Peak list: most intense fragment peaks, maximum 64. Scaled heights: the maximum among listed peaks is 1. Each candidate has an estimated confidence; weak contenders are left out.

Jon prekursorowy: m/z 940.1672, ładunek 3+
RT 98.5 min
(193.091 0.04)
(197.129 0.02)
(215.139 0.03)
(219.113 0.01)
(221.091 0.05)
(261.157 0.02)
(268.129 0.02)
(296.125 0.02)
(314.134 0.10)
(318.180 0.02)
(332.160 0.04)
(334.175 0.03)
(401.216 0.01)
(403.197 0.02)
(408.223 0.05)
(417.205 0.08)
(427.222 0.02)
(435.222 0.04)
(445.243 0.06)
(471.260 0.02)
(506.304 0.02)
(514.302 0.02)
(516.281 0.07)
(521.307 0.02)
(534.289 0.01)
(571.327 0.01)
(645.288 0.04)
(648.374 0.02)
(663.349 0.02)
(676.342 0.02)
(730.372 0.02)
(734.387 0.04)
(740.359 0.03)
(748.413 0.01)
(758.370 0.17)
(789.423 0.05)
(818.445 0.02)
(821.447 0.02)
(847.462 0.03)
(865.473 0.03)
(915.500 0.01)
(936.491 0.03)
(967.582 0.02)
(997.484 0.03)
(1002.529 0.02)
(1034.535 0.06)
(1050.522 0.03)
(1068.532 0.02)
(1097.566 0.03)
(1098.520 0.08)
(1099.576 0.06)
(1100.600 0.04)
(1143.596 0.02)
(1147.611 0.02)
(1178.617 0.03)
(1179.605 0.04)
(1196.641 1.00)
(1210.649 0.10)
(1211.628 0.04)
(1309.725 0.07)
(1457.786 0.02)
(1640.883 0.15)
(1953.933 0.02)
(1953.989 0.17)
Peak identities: [(261.157, "y2 +NK"), (408.223, "y3 +F"), (521.307, "y4 +I"), (915.500, "y8"), (1002.529, "y9 +S"), (1099.576, "y10 +P"), (1196.641, "y11 +P"), (1309.725, "y12 +L"), (1640.883, "y15 +PSF"), (1953.989, "y18 +PTD"), (221.091, "b2 +GY"), (334.175, "b3 +L"), (435.222, "b4 +T"), (534.289, "b5 +V"), (865.473, "b8 +FAL"), (1178.617, "b11 +PTD"), (1179.605, "y11-NH3"), (417.205, "b4-H2O"), (516.281, "b5-H2O"), (663.349, "b6-H2O"), (734.387, "b7-H2O"), (847.462, "b8-H2O"), (219.113, "internal FA"), (296.125, "internal PTD-H2O"), (314.134, "internal PTD"), (318.180, "internal VFA"), (332.160, "internal PSF"), (445.243, "internal PSFL"), (645.288, "internal PTDPSF")]
Leading candidate: GYLTVFALPTDPSFLPPSGSHLIFNK
Certainty: 99%
PTMs: none | Calculated monoisotopic mass: 2817.4742 Da | Bond coverage: 14 of 25 | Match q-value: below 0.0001
Probably mixed in: LTAFELVHEGIPSTLITDSM[+15.9949]AAALFR/3 at m/z 940.49, with b2 215.139, y4 506.304, b10 1097.566, y10 1098.520, b11 1210.649

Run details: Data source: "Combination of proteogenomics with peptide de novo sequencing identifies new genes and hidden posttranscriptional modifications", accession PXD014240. The sample under study is from Sordaria macrospora. Sample details: strain: R19027 (wild type); genotype: wild type; genome: PRJNA391581; material: mycelium; time: 7 days; medium: BMM liquid medium; method: trypsin digestion, pH 8. Digestion was done with trypsin.